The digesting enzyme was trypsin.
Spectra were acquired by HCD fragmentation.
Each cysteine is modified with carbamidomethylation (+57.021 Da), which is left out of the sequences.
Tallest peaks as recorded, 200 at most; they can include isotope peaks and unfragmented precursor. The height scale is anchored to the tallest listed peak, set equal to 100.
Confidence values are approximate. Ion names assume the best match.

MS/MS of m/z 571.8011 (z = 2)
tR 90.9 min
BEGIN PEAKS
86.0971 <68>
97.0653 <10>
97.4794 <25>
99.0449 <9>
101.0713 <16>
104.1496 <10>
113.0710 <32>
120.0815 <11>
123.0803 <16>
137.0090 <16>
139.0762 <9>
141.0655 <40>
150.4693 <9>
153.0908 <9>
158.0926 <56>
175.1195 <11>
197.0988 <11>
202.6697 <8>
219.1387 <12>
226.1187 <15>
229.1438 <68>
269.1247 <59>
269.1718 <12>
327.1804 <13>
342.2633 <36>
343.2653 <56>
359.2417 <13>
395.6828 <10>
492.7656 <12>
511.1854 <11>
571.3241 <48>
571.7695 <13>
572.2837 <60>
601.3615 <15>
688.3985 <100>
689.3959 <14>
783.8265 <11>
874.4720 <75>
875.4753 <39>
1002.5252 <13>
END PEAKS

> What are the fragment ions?
- 175.12: y1 +R
- 359.24: y3 +LA
- 601.36: y5 +LE
- 688.40: y6 +S
- 874.47: y7 +W
- 1002.53: y8 +Q
- 141.07: b1 +[Carbamyl]-P
- 269.12: b2 +Q
- 158.09: y1-NH3
- 492.77: y8-H2O^2+
- 113.07: a1
- 86.10: L/I immonium
- 101.07: Q immonium
- 689.40: y6 isotope
- 875.48: y7 isotope

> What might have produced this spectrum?
#1 [Carbamyl]-PQWSLELAR 99%

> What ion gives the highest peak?
The ion observed at m/z 688.3985 is y6. It represents the last 6 residues (SLELAR), charge 1+.

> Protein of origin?
Transcription initiation factor TFIID subunit 2 (TAF2, Q6P1X5), residues 1101 to 1109.

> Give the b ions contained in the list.
b1 and b2.